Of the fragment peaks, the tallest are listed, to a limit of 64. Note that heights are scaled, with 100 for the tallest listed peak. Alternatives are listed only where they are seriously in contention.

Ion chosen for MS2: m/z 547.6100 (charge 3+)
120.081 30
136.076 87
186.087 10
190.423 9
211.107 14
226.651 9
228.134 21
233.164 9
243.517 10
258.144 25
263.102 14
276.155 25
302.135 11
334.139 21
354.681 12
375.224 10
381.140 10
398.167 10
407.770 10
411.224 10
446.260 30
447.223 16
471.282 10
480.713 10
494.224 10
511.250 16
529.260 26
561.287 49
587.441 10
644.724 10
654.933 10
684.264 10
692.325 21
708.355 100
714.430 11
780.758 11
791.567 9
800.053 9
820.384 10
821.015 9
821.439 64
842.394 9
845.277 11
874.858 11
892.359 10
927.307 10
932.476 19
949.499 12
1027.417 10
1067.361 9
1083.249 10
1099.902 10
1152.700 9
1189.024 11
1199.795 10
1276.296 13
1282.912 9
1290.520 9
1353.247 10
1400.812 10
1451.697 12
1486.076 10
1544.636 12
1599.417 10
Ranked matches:
1) LNAETYQLFDAVEK: 0.99
Chemical formula: C74H113N17O25; Calculated monoisotopic mass: 1639.8094 Da; Precursor mass error: -0.7 ppm; Intensity explained: 62%; Bond coverage: 9 of 13; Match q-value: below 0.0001; Source protein: Uncharacterized protein (CHLRE_12g517150v5, A8J6A7); Position in protein: 104-117; Measured neutral mass: 1639.808 Da
Marked peaks: imm F 120.081, imm Y 136.076, NA internal 186.087, b2-NH3 211.107, b2 228.134, y2-H2O 258.144, FD internal 263.102, y2 276.155, AET internal 302.135, FDA internal 334.139, y6++ 354.681, y3 375.224, y7++ 411.224, y4 446.260, LFDA internal 447.223, b5-H2O 511.250, b5 529.260, y5 561.287, b6 692.325, y6 708.355, b7 820.384, y7 821.439, y8-NH3 932.476, y8 949.499

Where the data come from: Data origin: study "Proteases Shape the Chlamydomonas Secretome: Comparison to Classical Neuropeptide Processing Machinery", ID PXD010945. The sample is from Chlamydomonas reinhardtii. Experimental condition: material: soluble secretome of mating gametes; extract: SDS-PAGE gel slice, tryptic digest. The proteins were cleaved with trypsin. MS used: Orbitrap Fusion.